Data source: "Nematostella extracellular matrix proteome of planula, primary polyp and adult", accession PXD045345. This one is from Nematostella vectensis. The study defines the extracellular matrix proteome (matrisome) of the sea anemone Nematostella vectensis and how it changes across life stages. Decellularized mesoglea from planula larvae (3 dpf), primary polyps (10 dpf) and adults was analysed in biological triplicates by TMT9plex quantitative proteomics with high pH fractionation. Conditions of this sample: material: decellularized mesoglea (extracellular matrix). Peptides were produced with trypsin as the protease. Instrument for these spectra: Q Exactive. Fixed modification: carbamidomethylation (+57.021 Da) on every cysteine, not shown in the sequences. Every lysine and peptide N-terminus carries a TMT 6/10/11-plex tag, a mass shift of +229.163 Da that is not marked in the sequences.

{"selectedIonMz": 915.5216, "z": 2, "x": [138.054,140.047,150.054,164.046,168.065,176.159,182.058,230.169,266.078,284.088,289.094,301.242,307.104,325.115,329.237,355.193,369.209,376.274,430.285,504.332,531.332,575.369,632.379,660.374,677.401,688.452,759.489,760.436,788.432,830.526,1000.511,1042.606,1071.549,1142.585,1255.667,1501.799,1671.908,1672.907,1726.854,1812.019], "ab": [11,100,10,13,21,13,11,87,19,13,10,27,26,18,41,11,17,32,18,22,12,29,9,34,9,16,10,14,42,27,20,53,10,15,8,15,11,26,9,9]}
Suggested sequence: VTTEQPDAALAQK
Assignment confidence: confident, 99%
PTMs: only the fixed ones
Formula: C74[13C]8H138N18[15N]2O26
Theoretical neutral mass: 1829.0300 Da
Bond coverage: 11 of 12
Protein: Tetratricopeptide repeat domain 21B (NEMVEDRAFT_v1g80474, A7RGG0)
Order not fixed by the main ion series: P6-D7
Fragment matches: [(230.169, "tag ion"), (301.242, "a1"), (329.237, "b1"), (376.274, "y1"), (430.285, "b2"), (504.332, "y2"), (531.332, "b3"), (575.369, "y3"), (632.379, "a4"), (660.374, "b4"), (688.452, "y4"), (759.489, "y5"), (760.436, "a5"), (788.432, "b5"), (830.526, "y6"), (1000.511, "b7"), (1042.606, "y8"), (1071.549, "b8"), (1142.585, "b9"), (1255.667, "b10"), (1501.799, "y12")]